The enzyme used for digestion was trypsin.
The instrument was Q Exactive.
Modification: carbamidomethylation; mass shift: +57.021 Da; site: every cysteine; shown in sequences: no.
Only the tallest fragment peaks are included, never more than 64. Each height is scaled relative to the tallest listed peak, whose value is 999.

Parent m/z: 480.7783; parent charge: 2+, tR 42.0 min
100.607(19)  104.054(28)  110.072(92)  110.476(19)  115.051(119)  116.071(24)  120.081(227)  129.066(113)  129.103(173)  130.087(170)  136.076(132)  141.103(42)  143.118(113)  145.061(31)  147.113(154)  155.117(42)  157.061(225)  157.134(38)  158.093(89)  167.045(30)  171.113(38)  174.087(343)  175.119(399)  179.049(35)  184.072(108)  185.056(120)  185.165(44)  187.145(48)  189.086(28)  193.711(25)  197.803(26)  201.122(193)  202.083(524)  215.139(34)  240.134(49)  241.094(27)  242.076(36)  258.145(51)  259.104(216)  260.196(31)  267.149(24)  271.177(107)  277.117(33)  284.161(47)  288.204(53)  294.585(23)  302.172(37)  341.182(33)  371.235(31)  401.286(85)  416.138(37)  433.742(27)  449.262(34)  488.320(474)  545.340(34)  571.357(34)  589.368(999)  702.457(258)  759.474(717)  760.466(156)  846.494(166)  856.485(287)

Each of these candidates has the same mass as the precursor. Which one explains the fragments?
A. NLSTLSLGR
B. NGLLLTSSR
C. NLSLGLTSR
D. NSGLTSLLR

D (NSGLTSLLR). Compare the matched b and y ions: 3 for A, 2 for B, 2 for C and 9 for D.

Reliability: firm, 99%
Interpreted peaks:
- y5, 589.37
- y7, 759.47
- b2, 202.08
- y4, 488.32
- y1, 175.12
- a2, 174.09
- y6, 702.46
- b3, 259.10
- internal SL, 201.12
- b2-NH3, 185.06
- internal GL-CO, 143.12
- b2-H2O, 184.07
- y2-NH3, 271.18
- y1-NH3, 158.09
- y3, 401.29
- y2, 288.20
- internal SGL, 258.15
- internal SGL-H2O, 240.13
- internal LT-CO, 187.15
- internal LTS-H2O, 284.16
- internal GL, 171.11
- internal LTS, 302.17
- b3-NH3, 242.08
- y5-H2O, 571.36
- internal LT, 215.14
- internal SG, 145.06
- y7-H2O++, 371.24
- internal TS, 189.09
- b3-H2O, 241.09